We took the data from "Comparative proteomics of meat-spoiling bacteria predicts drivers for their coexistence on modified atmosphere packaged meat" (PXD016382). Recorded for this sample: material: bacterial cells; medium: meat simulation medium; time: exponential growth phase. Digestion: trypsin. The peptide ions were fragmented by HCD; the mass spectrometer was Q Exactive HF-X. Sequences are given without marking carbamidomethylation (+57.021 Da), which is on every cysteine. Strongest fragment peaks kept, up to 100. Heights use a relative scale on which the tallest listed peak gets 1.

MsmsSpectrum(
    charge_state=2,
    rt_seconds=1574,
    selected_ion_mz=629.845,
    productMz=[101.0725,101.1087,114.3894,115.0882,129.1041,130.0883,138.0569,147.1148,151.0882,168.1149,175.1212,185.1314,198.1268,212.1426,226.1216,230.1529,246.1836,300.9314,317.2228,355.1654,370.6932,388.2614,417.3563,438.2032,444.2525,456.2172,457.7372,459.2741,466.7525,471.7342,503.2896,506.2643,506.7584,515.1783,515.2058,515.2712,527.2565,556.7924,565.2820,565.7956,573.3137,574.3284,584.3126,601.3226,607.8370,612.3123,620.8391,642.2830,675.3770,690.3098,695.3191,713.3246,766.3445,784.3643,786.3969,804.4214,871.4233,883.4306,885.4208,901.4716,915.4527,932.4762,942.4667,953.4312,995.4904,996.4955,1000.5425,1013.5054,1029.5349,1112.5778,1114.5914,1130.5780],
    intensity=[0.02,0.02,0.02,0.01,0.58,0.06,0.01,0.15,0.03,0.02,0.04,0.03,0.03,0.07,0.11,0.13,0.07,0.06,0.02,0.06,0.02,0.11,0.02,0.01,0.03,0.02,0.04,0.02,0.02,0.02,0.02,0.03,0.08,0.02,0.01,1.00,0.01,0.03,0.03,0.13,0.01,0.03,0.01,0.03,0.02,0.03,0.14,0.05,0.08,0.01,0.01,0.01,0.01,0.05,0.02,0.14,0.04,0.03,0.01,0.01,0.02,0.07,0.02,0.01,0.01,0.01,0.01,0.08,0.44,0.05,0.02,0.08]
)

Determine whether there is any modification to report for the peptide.
No, none.

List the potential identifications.
KTPQETADAAVK (very high)

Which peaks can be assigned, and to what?
147.1148: y1; 246.1836: y2; 317.2228: y3; 388.2614: y4; 503.2896: y5; 574.3284: y6; 675.3770: y7; 804.4214: y8; 932.4762: y9; 1029.5349: y10; 515.2712: y10(2+); 1130.5780: y11; 565.7956: y11(2+); 230.1529: b2; 584.3126: b5; 871.4233: b8; 942.4667: b9; 471.7342: b9(2+); 1013.5054: b10; 1112.5778: b11; 556.7924: b11(2+); 129.1041: y1-H2O; 130.0883: y1-NH3; 915.4527: y9-NH3; 457.7372: y9-H2O(2+); 506.2643: y10-H2O(2+); 506.7584: y10-NH3(2+); 212.1426: b2-H2O; 995.4904: b10-H2O; 101.1087: a1; 620.8391: precursor-H2O(2+); 198.1268: PQ-CO internal; 226.1216: PQ internal; 355.1654: PQE internal; 456.2172: TPQE internal; 527.2565: PQETA internal; 642.2830: PQETAD internal; 101.0725: immonium Q; 996.4955: b10-H2O isotope

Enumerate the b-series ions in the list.
b2, b5, b8, b9, b10 and b11.

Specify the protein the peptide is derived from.
Maltodextrin-binding protein (RAK27_08035, A0AAW9JVF5, Carnobacterium maltaromaticum), residues 399 to 410.

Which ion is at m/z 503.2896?
m/z: 503.2896 | Ion: y5 | Description: the last 5 residues (DAAVK), charge 1+

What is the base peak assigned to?
Ion y10(2+) is the peak at m/z 515.2712: the last 10 residues (PQETADAAVK), charge 2+.